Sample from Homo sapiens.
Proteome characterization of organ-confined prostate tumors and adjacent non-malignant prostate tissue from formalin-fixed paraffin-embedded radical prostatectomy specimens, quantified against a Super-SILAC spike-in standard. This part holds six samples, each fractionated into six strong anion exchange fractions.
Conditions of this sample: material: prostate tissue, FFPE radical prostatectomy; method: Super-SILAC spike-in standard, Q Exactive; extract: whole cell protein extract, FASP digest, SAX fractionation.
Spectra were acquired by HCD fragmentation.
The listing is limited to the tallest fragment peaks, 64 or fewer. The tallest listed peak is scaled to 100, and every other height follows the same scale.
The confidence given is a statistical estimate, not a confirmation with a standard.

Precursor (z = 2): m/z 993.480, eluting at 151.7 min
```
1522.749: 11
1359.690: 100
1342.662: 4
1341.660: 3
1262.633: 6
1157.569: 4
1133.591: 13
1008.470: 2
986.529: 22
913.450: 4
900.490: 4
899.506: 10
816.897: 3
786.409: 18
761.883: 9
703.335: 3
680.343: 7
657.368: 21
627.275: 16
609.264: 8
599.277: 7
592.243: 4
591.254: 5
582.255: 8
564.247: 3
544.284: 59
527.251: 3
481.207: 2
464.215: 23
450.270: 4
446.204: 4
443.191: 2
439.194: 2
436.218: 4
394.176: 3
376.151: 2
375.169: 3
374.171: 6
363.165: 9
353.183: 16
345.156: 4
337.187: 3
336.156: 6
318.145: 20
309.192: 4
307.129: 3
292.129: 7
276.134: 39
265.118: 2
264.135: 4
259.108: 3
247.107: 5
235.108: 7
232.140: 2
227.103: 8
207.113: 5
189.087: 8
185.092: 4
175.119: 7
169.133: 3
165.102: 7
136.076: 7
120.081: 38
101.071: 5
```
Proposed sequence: TSFQYPEFSIELPNTGR (near certain)
PTMs: none; Theoretical neutral mass: 1984.9531 Da; Explained intensity: 83%; Bond coverage: 13 of 16; Protein: Protein-glutamine gamma-glutamyltransferase 4 (TGM4, P49221); Location: 582-598; Neutral mass: 1984.945 Da; Order not shown by the fragments: T1-S2, P13-T15
Identified fragments: 101.071 is Imm-Q; 120.081 is Imm-F; 136.076 is Imm-Y; 175.119 is y1; 189.087 is b2; 207.113 is internal SF-CO; 227.103 is internal PE; 232.140 is y2; 235.108 is internal SF; 264.135 is internal QY-CO; 276.134 is internal FQ; 292.129 is internal QY; 318.145 is b3-H2O; 336.156 is b3; 345.156 is internal SFQ-H2O; 363.165 is internal SFQ; 374.171 is internal PEF; 436.218 is a4; 439.194 is internal FQY; 446.204 is b4-H2O; 464.215 is b4; 527.251 is y5-NH3; 544.284 is y5; 609.264 is b5-H2O; 627.275 is b5; 657.368 is y6; 680.343 is y12^2; 703.335 is internal PEFSIE; 761.883 is y13^2; 786.409 is y7; 816.897 is y14-H2O^2; 899.506 is y8; 986.529 is y9; 1133.591 is y10; 1262.633 is y11; 1342.662 is y12-NH3; 1359.690 is y12; 1522.749 is y13